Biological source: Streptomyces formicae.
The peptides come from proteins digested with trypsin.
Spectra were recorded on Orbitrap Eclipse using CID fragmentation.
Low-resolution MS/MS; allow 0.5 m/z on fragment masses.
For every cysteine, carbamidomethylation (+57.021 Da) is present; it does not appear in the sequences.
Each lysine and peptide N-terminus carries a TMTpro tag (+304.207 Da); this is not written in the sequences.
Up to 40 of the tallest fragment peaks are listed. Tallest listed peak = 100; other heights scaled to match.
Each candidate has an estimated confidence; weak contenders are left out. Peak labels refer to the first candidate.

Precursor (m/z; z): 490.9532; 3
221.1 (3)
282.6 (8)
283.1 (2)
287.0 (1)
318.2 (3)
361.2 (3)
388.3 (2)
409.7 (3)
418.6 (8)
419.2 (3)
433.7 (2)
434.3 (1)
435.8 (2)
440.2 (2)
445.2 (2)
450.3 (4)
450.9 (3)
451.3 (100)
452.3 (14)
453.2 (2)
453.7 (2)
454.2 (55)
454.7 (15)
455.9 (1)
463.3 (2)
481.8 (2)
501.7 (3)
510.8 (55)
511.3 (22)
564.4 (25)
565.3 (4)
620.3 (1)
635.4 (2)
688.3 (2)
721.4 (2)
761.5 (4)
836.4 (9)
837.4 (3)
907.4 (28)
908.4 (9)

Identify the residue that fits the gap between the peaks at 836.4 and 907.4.
gap=71.0; residue=alanine (A); residue mass=71.0

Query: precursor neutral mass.
1469.838 Da, calculated as (m/z − 1.00728) × 3.

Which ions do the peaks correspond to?
451.3 -> y1; 564.4 -> y2; 282.6 -> y2++; 635.4 -> y3; 318.2 -> y3++; 620.3 -> b2; 721.4 -> b3; 361.2 -> b3++; 836.4 -> b4; 418.6 -> b4++; 907.4 -> b5; 454.2 -> b5++; 510.8 -> b6++; 409.7 -> b4-H2O++; 501.7 -> b6-H2O++; 452.3 -> y1 M+1; 565.3 -> y2 M+1; 837.4 -> b4 M+1; 908.4 -> b5 M+1

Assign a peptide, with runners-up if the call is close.
EWTDALK
Estimated confidence: confident

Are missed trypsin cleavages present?
None were missed.

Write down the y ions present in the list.
y1, y2 and y3.

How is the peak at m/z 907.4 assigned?
m/z 907.4: b5, the first 5 residues (EWTDA), charge 1+.